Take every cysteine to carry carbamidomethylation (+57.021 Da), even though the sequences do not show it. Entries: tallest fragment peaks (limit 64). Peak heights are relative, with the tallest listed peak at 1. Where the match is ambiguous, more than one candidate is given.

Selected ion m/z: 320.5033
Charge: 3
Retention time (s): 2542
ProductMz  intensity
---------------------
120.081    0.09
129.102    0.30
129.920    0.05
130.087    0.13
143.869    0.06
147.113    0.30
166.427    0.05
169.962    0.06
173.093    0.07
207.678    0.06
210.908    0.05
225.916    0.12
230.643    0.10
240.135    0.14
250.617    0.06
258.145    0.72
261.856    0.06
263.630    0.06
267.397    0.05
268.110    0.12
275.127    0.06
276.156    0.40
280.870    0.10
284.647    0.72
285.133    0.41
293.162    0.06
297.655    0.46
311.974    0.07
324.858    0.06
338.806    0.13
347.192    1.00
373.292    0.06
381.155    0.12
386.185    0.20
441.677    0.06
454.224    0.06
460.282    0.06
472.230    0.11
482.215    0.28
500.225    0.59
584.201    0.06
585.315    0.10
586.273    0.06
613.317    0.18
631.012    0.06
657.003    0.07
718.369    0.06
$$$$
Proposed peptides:
#1 FHTNLAEK (very high)
Formula: C43H66N12O13; Intensity explained: 61%; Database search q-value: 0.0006; Protein's organism: Saccharomyces cerevisiae; Neutral mass: 958.488 Da; Residues the ladder does not order: F1-H2
Explained peaks: 120.081 -> immonium F, 129.102 -> y1-H2O, 130.087 -> y1-NH3, 147.113 -> y1, 230.643 -> y4²⁺, 250.617 -> b4²⁺, 258.145 -> y2-H2O, 276.156 -> y2, 285.133 -> b2, 347.192 -> y3, 386.185 -> b3, 460.282 -> y4, 472.230 -> a4, 482.215 -> b4-H2O, 500.225 -> b4, 585.315 -> a5, 613.317 -> b5

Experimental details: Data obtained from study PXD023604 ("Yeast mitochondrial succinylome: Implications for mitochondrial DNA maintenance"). Sample organism: Saccharomyces cerevisiae. The sample: material: mitochondria (mitoplasts); genotype: wild type; extract: anti-succinyllysine enrichment. Peptides were generated by digestion with trypsin. Mass spectrometer LTQ Orbitrap Elite, fragmentation HCD.